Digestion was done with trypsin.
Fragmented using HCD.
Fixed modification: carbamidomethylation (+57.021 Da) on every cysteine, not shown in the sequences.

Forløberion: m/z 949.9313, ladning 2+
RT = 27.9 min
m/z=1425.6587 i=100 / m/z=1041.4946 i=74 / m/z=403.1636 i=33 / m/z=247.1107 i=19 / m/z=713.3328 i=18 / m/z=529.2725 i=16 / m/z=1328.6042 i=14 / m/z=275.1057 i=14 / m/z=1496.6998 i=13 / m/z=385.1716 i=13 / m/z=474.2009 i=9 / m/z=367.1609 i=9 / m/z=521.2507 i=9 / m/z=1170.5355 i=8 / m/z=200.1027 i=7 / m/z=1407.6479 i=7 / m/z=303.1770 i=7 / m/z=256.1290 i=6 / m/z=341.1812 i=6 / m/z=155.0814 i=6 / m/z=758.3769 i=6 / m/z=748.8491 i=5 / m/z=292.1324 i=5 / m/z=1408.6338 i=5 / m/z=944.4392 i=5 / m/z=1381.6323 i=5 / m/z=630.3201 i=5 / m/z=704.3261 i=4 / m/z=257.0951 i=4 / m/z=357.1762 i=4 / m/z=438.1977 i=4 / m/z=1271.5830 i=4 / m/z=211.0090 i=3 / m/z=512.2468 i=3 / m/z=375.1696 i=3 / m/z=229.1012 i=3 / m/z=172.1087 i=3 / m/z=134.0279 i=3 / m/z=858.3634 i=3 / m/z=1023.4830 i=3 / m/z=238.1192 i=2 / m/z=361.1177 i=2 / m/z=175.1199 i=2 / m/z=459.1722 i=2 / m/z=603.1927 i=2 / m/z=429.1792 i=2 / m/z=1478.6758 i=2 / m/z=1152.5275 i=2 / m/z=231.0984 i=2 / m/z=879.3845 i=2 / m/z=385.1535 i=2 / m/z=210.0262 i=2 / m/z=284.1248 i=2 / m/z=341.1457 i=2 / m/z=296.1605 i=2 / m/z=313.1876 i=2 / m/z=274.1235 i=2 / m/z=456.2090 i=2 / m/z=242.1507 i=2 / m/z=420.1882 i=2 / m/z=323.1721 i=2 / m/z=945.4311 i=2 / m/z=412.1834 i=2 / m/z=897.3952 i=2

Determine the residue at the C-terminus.
It is arginine (R).

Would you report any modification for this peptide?
Yes. On the peptide: deamidation on Q3.

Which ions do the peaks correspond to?
  175.12 y1
  303.18 y3
  529.27 y5
  630.32 y6
  758.38 y7
  944.44 y9
  1041.49 y10
  521.25 y10^2+
  1170.54 y11
  1271.58 y12
  1328.60 y13
  1425.66 y14
  713.33 y14^2+
  1496.70 y15
  748.85 y15^2+
  274.12 b2
  403.16 b3
  474.20 b4
  858.36 b8
  512.25 y5-NH3
  1023.48 y10-H2O
  1152.53 y11-H2O
  1407.65 y14-H2O
  1408.63 y14-NH3
  704.33 y14-H2O^2+
  1478.68 y15-H2O
  385.15 b3-H2O
  375.17 a3
  155.08 int. PG
  231.10 int. TE
  238.12 int. PGT-H2O
  256.13 int. PGT
  284.12 int. EPG
  385.17 int. PGTE
  412.18 int. PGEQ
  456.21 int. EQTP

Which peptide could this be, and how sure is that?
CLQ[+0.9840]APGTEPGEQTPEGAR
Posterior probability: 99%

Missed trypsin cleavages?
Missed cleavages: none.